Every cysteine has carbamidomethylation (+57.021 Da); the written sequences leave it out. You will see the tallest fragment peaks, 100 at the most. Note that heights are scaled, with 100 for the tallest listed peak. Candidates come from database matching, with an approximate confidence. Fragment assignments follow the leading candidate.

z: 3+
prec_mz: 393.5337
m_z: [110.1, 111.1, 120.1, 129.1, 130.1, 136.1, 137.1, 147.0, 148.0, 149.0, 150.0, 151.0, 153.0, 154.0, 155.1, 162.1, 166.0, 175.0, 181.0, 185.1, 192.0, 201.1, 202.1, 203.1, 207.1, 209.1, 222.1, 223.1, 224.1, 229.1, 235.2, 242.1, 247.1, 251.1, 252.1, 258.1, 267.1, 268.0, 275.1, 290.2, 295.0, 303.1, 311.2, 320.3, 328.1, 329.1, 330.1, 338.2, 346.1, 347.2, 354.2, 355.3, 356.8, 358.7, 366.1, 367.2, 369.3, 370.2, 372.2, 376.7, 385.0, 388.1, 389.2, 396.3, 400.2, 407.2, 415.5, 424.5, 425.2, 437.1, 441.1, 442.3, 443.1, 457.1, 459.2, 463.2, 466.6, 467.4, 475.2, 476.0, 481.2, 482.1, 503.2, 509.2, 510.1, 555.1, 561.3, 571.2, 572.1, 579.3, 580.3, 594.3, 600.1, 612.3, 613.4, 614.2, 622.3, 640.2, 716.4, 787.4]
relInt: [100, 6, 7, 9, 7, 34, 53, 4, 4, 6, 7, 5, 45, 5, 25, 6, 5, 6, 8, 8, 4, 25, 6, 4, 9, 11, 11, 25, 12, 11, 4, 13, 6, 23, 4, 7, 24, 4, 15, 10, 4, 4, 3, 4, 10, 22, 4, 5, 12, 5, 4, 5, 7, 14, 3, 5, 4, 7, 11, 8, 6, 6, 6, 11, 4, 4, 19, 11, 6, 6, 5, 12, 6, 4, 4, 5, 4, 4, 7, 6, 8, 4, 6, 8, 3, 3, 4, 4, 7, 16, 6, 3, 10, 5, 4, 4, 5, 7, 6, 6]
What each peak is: y1 +K(+8.01) 155.1 | y2 +S 242.1 | y3 +S 329.1 | y4 +I 442.3 | y5 +H 579.3 | y5++ 290.2 | y6 +H 716.4 | y6++ 358.7 | y7 +A 787.4 | b2 +PM 229.1 | b4 +YA 463.2 | b5 +H 600.1 | y1-H2O 137.1 | y3-H2O 311.2 | a2 201.1 | Imm-H 110.1 | Imm-Y 136.1 | y5 isotope 580.3
Top candidate: PMYAHHISSK(+8.01), probability 99%
PTMs: a heavy SILAC label on K10
Formula: C46[13C]6H79N13[15N]2O14S
From protein: THO complex subunit 2 (THOC2, Q8NI27)
Residues: 820-829
Measured neutral mass: 1177.579 Da

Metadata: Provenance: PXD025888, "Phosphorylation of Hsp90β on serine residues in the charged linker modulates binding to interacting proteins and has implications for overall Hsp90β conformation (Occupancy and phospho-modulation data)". Taxonomy: Homo sapiens. Mass spectrometer used: Orbitrap Fusion. Fragment tolerance: 0.5 m/z.